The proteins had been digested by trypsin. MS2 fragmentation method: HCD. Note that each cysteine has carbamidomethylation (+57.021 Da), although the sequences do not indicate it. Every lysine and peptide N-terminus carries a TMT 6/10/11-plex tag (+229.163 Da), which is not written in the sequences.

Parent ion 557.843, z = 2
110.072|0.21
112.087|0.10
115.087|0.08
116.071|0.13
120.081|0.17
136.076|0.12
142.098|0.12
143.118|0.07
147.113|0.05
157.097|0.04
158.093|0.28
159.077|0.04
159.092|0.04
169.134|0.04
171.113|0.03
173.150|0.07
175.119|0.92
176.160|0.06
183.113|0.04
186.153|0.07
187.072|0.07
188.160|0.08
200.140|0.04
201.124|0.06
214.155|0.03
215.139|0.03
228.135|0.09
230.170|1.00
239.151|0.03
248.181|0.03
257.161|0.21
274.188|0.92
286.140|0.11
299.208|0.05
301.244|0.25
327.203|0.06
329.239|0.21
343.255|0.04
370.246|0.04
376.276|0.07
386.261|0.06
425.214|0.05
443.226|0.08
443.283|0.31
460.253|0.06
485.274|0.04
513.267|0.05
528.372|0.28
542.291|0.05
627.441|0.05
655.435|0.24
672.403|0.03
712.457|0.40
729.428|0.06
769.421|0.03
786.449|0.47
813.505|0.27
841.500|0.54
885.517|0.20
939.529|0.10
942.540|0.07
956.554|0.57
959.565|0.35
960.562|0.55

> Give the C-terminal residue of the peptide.
The residue is arginine (R).

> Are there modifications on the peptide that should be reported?
Nope.

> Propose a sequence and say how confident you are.
VGGIVGEVR, confident, 99%

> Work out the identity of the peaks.
tag ion = 230.170, y2 = 274.188, y1 = 175.119, b7 = 841.500, y8 = 786.449, b6 = 712.457, b3 = 443.283, y1-NH3 = 158.093, a7 = 813.505, a1 = 301.244, b5 = 655.435, b1 = 329.239, y2-NH3 = 257.161, int(VGE) = 286.140, R-NH3 immonium = 112.087, int(GGI) = 228.135, y4-NH3 = 443.226, int(GE) = 187.072, int(GI-CO) = 143.118, int(GGIV) = 327.203, y7 = 729.428, y4 = 460.253, b2 = 386.261, a5 = 627.441, y5-NH3 = 542.291, int(GE-CO) = 159.077, int(VG) = 157.097, int(GI) = 171.113, y6 = 672.403, y8-NH3 = 769.421

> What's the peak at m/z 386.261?
The m/z 386.261 peak is b2, meaning the first 2 residues (VG), charge 1+.